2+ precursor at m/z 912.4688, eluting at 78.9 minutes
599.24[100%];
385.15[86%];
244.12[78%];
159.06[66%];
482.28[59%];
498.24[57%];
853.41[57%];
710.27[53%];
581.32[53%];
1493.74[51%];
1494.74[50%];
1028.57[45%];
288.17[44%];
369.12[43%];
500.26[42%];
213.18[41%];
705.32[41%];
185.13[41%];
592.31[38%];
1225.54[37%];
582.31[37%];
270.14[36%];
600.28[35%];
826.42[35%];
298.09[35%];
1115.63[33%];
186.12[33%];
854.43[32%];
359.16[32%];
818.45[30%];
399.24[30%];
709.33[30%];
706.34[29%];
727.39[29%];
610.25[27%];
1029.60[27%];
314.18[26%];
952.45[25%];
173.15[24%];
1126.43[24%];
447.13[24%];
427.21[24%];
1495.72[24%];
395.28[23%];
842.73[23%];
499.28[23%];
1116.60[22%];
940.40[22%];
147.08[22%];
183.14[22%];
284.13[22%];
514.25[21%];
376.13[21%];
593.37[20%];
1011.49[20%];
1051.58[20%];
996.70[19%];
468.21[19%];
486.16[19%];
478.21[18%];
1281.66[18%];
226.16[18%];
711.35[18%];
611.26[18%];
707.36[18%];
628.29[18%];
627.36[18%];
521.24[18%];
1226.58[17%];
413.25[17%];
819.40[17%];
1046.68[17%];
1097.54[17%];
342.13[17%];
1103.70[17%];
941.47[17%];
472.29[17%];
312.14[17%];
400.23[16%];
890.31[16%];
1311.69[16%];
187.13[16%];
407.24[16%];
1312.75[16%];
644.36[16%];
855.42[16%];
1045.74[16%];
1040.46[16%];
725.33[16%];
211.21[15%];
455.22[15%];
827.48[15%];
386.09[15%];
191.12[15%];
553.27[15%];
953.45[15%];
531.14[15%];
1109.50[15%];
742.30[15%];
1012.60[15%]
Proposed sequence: LVWTVVDANVQTLSC[Trioxidation]K
ID confidence: good
Calculated monoisotopic mass: 1822.9135 Da | Error: +5.2 ppm | Share of listed intensity explained: 37% | Bonds covered: 14 of 15 | Protein match: Titin (TTN, Q8WZ42) | Order not fixed by the main ion series: L1-V2
Matched peaks: y(1)+ at 147.08, Imm-W at 159.06, a(2)+ at 185.13, b(2)+ at 213.18, y(2)+ at 298.09, y(3)+ at 385.15, y(3)+ M+1 at 386.09, b(3)+ at 399.24, a(4)+ at 472.29, b(4)-H2O+ at 482.28, y(4)+ at 498.24, y(4)+ M+1 at 499.28, b(4)+ at 500.26, b(5)-H2O+ at 581.32, y(5)+ at 599.24, y(5)+ M+1 at 600.28, y(6)-H2O+ at 709.33, y(6)+ at 727.39, y(7)+ at 826.42, y(7)+ M+1 at 827.48, y(8)+ at 940.40, y(8)+ M+1 at 941.47, y(9)+ at 1011.49, y(9)+ M+1 at 1012.60, b(10)+ at 1097.54, y(10)-NH3+ at 1109.50, y(10)+ at 1126.43, y(11)+ at 1225.54, y(11)+ M+1 at 1226.58

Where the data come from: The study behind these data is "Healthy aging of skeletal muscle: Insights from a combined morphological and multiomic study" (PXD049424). organism=Homo sapiens. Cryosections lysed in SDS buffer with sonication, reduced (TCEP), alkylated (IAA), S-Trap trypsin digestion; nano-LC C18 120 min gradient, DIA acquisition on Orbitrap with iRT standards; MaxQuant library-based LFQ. Experimental condition: material: skeletal muscle biopsy; clinical group: healthy (no neuromuscular disorder); extract: whole tissue protein lysate, tryptic digest. Protein cleavage by trypsin. Fragmentation was carried out by HCD, with Orbitrap Fusion Lumos as the instrument. Fragment m/z values are accurate only to about 0.5.